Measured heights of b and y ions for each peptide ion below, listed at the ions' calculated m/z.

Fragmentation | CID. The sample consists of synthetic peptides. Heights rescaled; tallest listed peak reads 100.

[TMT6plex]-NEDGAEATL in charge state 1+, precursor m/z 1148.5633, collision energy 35
344.213 = 5.00% [b1]
473.256 = 13.00% [b2]
588.283 = 96.00% [b3]
645.304 = 13.00% [b4]
716.341 = 33.01% [b5]
845.384 = 100.00% [b6]
916.421 = 87.01% [b7]
1017.469 = 68.02% [b8]

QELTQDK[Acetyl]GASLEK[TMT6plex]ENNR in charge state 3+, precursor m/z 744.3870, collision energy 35
258.108 = 2.00% [b2]
371.193 = 4.00% [b3]
403.205 = 10.00% [y3]
443.219 = 2.00% [b7++]
445.256 = 17.00% [y5++]
471.730 = 5.00% [b8++]
472.240 = 4.00% [b4]
507.249 = 1.00% [b9++]
509.778 = 21.00% [y6++]
532.247 = 9.00% [y4]
550.765 = 1.00% [b10++]
566.320 = 21.00% [y7++]
600.299 = 12.00% [b5]
607.307 = 4.00% [b11++]
609.836 = 37.01% [y8++]
645.354 = 22.00% [y9++]
671.828 = 11.00% [b12++]
673.865 = 91.02% [y10++]
715.326 = 16.00% [b6]
758.918 = 100.00% [y11++]
816.431 = 83.98% [y12++]
850.457 = 3.00% [b13++]
880.460 = 58.01% [y13++]
885.431 = 3.00% [b7]
889.505 = 5.00% [y5]
914.978 = 5.00% [b14++]
930.984 = 74.02% [y14++]
942.453 = 4.00% [b8]
972.000 = 5.00% [b15++]
987.526 = 72.02% [y15++]
1013.490 = 3.00% [b9]
1018.548 = 1.00% [y6]
1029.021 = 16.00% [b16++]
1052.048 = 4.00% [y16++]
1131.632 = 2.00% [y7]
1218.664 = 2.00% [y8]

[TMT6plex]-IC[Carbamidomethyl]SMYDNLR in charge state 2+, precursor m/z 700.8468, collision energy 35
288.203 = 2.00% [y2]
340.672 = 1.00% [y5++]
343.254 = 17.00% [b1]
402.246 = 77.00% [y3]
503.285 = 9.00% [b2]
517.273 = 2.00% [y4]
529.723 = 2.00% [y8++]
590.317 = 9.00% [b3]
680.336 = 14.00% [y5]
721.357 = 15.00% [b4]
811.377 = 5.00% [y6]
884.421 = 13.00% [b5]
898.409 = 10.00% [y7]
999.448 = 100.00% [b6]
1058.439 = 37.99% [y8]
1113.491 = 16.00% [b7]
1226.575 = 12.00% [b8]